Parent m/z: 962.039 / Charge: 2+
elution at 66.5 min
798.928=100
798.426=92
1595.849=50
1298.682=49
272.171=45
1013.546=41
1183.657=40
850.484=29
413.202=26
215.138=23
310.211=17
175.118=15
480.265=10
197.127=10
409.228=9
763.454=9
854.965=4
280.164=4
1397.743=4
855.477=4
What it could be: {"LTIPTVDGLYSGLIAHPR": 0.99}
Mods: none
Elemental formula: C88H143N23O25
Theoretical neutral mass: 1922.0625 Da
Cleavages seen: 12 of 17
Neutral mass: 1922.063 Da
Ion assignments:
y15++ iso1	798.928
y15++	798.426
y15	1595.849
y12	1298.682
y2	272.171
y9	1013.546
y11	1183.657
y8	850.484
internal PTVD	413.202
b2	215.138
b3-H2O	310.211
y1	175.118
y4	480.265
b2-H2O	197.127
y3	409.228
y7	763.454
y16++	854.965
y13	1397.743

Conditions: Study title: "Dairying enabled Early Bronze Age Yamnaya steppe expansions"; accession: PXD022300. Experimental condition: organism: Homo sapiens; material: dental calculus (ancient). Cleavage enzyme: trypsin. The mass spectrometer used for acquisition was Q Exactive HF.